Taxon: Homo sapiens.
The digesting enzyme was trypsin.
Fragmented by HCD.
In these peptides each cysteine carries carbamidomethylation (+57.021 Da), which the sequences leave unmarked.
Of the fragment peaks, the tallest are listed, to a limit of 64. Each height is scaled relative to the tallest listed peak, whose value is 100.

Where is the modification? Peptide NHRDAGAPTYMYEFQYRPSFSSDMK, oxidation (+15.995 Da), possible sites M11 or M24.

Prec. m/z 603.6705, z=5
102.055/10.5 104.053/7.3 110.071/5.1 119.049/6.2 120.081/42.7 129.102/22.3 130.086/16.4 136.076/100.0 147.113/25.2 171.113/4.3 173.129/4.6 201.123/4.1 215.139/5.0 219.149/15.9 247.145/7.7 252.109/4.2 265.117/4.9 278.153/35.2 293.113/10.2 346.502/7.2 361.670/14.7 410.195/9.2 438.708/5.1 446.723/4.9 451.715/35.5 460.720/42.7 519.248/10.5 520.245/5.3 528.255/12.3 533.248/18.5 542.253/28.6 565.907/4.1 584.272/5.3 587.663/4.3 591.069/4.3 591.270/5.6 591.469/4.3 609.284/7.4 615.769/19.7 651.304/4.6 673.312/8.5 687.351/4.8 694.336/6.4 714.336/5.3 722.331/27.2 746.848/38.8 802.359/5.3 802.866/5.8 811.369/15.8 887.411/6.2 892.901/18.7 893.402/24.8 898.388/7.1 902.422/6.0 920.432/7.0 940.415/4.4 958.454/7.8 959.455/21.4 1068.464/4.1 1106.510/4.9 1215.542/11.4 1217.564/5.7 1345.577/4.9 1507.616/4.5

The site of modification is M11; the peptide is NHRDAGAPTYM[Oxidation]YEFQYRPSFSSDMK. The ions y2 at 278.153, b11^2 at 615.769 and y12^2 at 746.848 fit M11 and not M24.

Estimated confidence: very strong, 99%
What each peak is: {"136.076": "imm(Y)", "120.081": "imm(F)", "460.720": "b9^2", "746.848": "y12^2", "451.715": "b9-H2O^2", "278.153": "y2", "542.253": "b10^2", "722.331": "b7", "147.113": "y1", "893.402": "y14^2 13C", "129.102": "y1-H2O", "615.769": "b11^2", "892.901": "y14^2", "533.248": "b10-H2O^2", "130.086": "y1-NH3", "811.369": "y13^2", "361.670": "b7^2", "1215.542": "b20-H2O^2", "102.055": "imm(E)", "293.113": "internal YE", "410.195": "b8^2", "673.312": "y11^2", "609.284": "y10^2", "104.053": "imm(M)", "920.432": "b9", "694.336": "a7", "902.422": "b9-H2O", "1217.564": "y10", "802.359": "b8-NH3", "110.071": "imm(H)", "265.117": "internal TY", "252.109": "b2"}